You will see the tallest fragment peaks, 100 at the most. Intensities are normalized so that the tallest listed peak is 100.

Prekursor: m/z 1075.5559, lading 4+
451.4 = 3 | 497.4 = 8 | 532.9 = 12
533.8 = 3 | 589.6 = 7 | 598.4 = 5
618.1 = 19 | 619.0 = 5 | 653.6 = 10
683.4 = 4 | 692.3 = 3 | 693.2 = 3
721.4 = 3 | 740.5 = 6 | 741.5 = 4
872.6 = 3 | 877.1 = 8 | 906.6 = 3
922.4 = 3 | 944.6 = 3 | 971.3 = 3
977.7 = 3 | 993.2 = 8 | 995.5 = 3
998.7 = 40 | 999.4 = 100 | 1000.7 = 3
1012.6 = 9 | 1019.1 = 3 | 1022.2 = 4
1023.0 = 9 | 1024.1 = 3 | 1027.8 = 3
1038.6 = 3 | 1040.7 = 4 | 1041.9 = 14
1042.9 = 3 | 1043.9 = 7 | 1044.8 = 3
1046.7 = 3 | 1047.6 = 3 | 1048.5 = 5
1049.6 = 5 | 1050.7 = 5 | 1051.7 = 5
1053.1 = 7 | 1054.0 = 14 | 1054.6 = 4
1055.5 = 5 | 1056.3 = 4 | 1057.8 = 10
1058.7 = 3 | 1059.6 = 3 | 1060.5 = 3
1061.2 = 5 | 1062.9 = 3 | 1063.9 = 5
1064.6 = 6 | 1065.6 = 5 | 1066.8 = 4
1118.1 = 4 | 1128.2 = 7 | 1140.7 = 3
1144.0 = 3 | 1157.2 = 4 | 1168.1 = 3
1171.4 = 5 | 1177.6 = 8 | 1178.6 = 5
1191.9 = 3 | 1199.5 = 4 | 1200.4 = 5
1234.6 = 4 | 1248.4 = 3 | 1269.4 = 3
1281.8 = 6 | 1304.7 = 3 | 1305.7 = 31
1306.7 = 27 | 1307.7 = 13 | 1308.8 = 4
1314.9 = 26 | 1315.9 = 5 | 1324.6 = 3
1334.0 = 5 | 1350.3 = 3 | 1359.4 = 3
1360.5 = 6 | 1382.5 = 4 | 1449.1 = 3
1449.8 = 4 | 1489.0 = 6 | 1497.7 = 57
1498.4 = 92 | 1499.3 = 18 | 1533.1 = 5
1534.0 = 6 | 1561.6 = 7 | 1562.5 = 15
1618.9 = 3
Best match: (+304.21)-EEETEAAIGAPPTATEGPETK(+304.21)PVLM(+15.99)ALAEGPGAEGPR selected as M+1 [55%]; else (+304.21)-EEETEAAIGAPPTATEGPETK(+304.21)PVLM(+15.99)ALAEGPGAEGPR(+0.98) [10%]
Interpreted peaks under the best match: 1497.7 [y27^2+]; 998.7 [y27^3+]; 1305.7 [b10]; 1306.7 [b10 iso1]; 618.1 [b9^2+]; 532.9 [b7^2+]; 1057.8 [y18^2+]; 993.2 [b6]; 1177.6 [b8]; 1178.6 [b8 iso1]; 1234.6 [b9]; 692.3 [b3]

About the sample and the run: Taxonomy: Homo sapiens. Conditions of this sample: strain: HEK293T; material: cultured cells; extract: AHA-labelled newly synthesized proteins, streptavidin enrichment. The protease here was trypsin. Spectra from Orbitrap Fusion Lumos, fragmentation method CID. Expect fragment mass errors of up to 0.5 m/z.